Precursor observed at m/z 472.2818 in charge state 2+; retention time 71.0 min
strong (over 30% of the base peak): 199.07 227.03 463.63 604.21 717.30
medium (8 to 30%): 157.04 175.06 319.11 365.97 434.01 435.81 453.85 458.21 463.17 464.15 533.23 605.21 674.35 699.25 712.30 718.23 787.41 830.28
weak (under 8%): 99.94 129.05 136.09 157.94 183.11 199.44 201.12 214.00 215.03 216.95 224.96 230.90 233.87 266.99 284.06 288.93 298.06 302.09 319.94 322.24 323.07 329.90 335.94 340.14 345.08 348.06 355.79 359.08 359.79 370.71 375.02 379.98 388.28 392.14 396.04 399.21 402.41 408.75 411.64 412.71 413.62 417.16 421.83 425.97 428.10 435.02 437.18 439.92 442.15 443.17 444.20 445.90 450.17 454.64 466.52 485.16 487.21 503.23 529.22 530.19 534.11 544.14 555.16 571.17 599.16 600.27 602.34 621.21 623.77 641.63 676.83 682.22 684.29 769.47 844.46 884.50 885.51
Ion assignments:
175.06,y1
319.11,y3
434.01,y4
533.23,y5
604.21,y6
717.30,y7
830.28,y8
227.03,b2
340.14,b3
157.04,y1-18
302.09,y3-17
699.25,y7-18
322.24,b3-18
199.07,a2
463.63,prec-18^2
464.15,prec-17^2
435.02,y4 13C
534.11,y5 13C
605.21,y6 13C
718.23,y7 13C
Peptide call: ILLAVDGSR (secure)
Modified residues: none
Theoretical neutral mass: 942.5498 Da
Intensity explained: 53%
Neutral mass: 942.549 Da
Stretches of unproven order: G7-S8

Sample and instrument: Sample: Cupriavidus necator H16. Sample details: strain: H16 (ATCC 17699); material: cell pellet; medium: defined minimal medium DSM 55 modified. The proteins underwent trypsin digestion. Which instrument? Orbitrap Fusion Lumos. Fragment tolerance: 0.5 m/z.